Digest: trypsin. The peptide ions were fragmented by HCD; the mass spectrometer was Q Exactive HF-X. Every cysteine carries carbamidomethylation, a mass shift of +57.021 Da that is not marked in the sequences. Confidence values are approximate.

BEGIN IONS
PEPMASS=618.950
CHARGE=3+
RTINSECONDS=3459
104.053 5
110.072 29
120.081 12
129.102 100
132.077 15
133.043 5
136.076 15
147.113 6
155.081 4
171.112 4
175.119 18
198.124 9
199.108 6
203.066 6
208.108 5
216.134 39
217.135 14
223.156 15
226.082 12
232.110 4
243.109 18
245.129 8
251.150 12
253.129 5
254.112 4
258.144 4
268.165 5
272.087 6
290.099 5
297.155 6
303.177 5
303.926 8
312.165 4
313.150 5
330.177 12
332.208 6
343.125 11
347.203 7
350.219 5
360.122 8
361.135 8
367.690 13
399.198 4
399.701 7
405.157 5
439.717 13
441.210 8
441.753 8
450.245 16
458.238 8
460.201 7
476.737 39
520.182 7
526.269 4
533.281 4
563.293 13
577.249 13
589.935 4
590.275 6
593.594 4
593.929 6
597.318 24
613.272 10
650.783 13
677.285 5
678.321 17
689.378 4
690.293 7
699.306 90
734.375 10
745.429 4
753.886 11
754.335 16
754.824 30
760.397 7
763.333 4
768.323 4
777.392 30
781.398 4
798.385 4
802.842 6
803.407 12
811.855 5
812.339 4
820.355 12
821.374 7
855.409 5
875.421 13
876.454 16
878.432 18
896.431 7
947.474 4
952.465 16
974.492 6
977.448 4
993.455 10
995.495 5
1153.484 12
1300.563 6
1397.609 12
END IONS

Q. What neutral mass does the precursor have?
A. 1853.828 Da, the result of (m/z minus 1.00728) times 3.

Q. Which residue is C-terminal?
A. R, that is, arginine.

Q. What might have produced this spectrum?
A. {"SKNQPFCDGSHFFQR": "confident, 99%"}

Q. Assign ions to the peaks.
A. 175.119 [y1]; 303.177 [y2]; 450.245 [y3]; 597.318 [y4]; 734.375 [y5]; 367.690 [y5++]; 878.432 [y7]; 439.717 [y7++]; 993.455 [y8]; 1153.484 [y9]; 577.249 [y9++]; 1300.563 [y10]; 650.783 [y10++]; 1397.609 [y11]; 699.306 [y11++]; 763.333 [y12++]; 820.355 [y13++]; 589.935 [y14+++]; 216.134 [b2]; 330.177 [b3]; 458.238 [b4]; 803.407 [y6-H2O]; 690.293 [y11-H2O++]; 754.335 [y12-H2O++]; 754.824 [y12-NH3++]; 811.855 [y13-NH3++]; 198.124 [b2-H2O]; 199.108 [b2-NH3]; 312.165 [b3-H2O]; 313.150 [b3-NH3]; 441.210 [b4-NH3]; 768.323 [b13-NH3++]; 613.272 [parent-NH3+++]; 217.135 [PF-CO internal]; 243.109 [NQ internal]; 245.129 [PF internal]; 405.157 [PFC internal]; 110.072 [immonium H]; 120.081 [immonium F]; 133.043 [immonium C(cam)]; 590.275 [y14+++ 13C]